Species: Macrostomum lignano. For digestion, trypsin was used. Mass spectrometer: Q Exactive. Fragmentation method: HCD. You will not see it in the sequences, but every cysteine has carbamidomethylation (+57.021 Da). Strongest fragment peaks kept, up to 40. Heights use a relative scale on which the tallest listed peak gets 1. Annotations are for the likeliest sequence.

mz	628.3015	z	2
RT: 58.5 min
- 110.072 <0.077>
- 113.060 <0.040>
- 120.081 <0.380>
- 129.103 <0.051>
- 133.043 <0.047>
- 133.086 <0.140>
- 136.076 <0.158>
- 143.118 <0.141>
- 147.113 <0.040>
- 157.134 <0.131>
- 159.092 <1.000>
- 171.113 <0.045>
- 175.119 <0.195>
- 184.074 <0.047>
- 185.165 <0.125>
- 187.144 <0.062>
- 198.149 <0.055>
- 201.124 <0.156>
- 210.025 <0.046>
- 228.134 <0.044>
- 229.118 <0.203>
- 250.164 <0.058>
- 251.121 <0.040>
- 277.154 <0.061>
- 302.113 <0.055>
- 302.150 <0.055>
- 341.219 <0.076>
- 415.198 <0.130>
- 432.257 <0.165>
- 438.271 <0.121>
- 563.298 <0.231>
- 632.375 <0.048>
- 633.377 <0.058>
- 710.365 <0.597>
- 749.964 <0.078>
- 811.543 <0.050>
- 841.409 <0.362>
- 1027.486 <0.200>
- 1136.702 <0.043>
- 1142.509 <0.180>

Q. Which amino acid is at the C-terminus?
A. R (arginine).

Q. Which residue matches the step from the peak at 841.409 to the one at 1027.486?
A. Spacing 186.077 -> tryptophan (W), residue mass 186.079.

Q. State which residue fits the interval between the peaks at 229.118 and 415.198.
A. A residue mass of 186.079, that of tryptophan (W), matches the observed gap of 186.080.

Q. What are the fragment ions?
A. 175.119 (y1); 432.257 (y4); 563.298 (y5); 710.365 (y6); 841.409 (y7); 1027.486 (y8); 1142.509 (y9); 229.118 (b2); 415.198 (b3); 201.124 (a2); 143.118 (int(GI-CO)); 171.113 (int(GI)); 302.113 (int(DW)); 120.081 (immonium F); 159.092 (immonium W)

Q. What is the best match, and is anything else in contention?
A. IDWMFMGISR
Certainty: 0.99
Could also be: none close

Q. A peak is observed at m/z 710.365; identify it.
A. m/z 710.365 is due to y6, that is, the last 6 residues (FMGISR), charge 1+.